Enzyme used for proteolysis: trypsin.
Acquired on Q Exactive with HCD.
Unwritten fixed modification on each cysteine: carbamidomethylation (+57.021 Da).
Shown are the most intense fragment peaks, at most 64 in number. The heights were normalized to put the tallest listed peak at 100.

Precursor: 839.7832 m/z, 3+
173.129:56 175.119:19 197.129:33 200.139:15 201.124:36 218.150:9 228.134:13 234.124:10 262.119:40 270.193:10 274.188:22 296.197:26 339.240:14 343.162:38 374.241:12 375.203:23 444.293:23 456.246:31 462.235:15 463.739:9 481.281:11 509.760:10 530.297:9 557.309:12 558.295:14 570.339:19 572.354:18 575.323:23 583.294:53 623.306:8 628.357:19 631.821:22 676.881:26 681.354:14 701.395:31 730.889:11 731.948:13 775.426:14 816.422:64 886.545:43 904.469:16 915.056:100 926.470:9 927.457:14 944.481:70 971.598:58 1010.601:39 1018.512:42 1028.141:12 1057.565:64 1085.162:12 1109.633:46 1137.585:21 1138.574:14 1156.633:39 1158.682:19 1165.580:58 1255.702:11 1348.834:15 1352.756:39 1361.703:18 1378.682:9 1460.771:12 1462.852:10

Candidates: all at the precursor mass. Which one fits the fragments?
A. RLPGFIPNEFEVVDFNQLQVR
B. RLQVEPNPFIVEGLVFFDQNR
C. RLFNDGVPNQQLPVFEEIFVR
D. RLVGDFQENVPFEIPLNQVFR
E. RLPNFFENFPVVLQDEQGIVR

Result: E, RLPNFFENFPVVLQDEQGIVR. Matched fragment ions of the b and y series: 3 for A, 2 for B, 3 for C, 3 for D and 25 for E.

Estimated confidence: 99%
Fragment matches: 175.119 y1; 274.188 y2; 444.293 y4; 572.354 y5; 701.395 y6; 816.422 y7; 944.481 y8; 1057.565 y9; 1156.633 y10; 1255.702 y11; 1352.756 y12; 676.881 y12^2+; 270.193 b2; 628.357 b5; 775.426 b6; 904.469 b7; 1018.512 b8; 509.760 b8^2+; 1165.580 b9; 583.294 b9^2+; 631.821 b10^2+; 1361.703 b11; 681.354 b11^2+; 1460.771 b12; 730.889 b12^2+; 926.470 y8-H2O; 927.457 y8-NH3; 463.739 y8-H2O^2+; 623.306 b10-NH3^2+; 1137.585 a9; 197.129 internal PV; 234.124 internal NF-CO; 262.119 internal NF; 296.197 internal PVV; 456.246 internal VLQD
Another precursor seems to contribute: TVFNLLGPLVNPLKPQAQVLGVAK [z=3] - 201.124 b2; 218.150 y2; 374.241 y4; 462.235 b4; 575.323 b5; 1010.601 y10; 1348.834 y13